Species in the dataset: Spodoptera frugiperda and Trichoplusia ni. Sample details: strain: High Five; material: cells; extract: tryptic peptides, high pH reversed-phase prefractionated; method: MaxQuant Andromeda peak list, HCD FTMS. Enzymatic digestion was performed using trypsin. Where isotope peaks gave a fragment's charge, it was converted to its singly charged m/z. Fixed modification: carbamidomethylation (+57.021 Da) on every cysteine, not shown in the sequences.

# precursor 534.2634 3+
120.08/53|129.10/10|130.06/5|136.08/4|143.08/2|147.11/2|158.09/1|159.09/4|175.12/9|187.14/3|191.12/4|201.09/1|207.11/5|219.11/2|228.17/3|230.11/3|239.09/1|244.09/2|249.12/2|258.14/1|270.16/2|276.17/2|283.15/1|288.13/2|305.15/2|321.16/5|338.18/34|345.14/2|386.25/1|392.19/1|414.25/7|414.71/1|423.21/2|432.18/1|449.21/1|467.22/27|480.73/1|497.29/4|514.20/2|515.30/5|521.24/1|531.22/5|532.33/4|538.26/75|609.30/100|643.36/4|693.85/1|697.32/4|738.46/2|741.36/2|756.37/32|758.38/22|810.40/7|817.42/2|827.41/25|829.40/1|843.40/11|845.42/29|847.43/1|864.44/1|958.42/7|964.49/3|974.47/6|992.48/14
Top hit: KVWTQDSFAAEYR
Reliability: high, 99%
Modified residues: none
Calculated monoisotopic mass: 1599.7682 Da
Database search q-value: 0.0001
Protein: Rab proteins geranylgeranyltransferase component A (LOC113508531, A0A7E5X2K3)
Organism: Trichoplusia ni
Peak identities: imm F = 120.08; imm Y = 136.08; AA internal = 143.08; y1-17 = 158.09; imm W = 159.09; y1 = 175.12; FA-28 internal = 191.12; AE internal = 201.09; FA internal = 219.11; b2 = 228.17; TQ internal = 230.11; QD internal = 244.09; WT internal = 288.13; y5^2+ = 305.15; y2-17 = 321.16; y2 = 338.18; TQD internal = 345.14; a3 = 386.25; b3 = 414.25; b7^2+ = 423.21; y3-18 = 449.21; y3 = 467.22; b4-18 = 497.29; b4 = 515.30; y4-17 = 521.24; WTQD internal = 531.22; y4 = 538.26; y5 = 609.30; b5 = 643.36; b6-17 = 741.36; y6 = 756.37; b6 = 758.38; a7 = 817.42; b7-18 = 827.41; y7 = 843.40; b7 = 845.42; y8 = 958.42; a8 = 964.49; b8-18 = 974.47; b8 = 992.48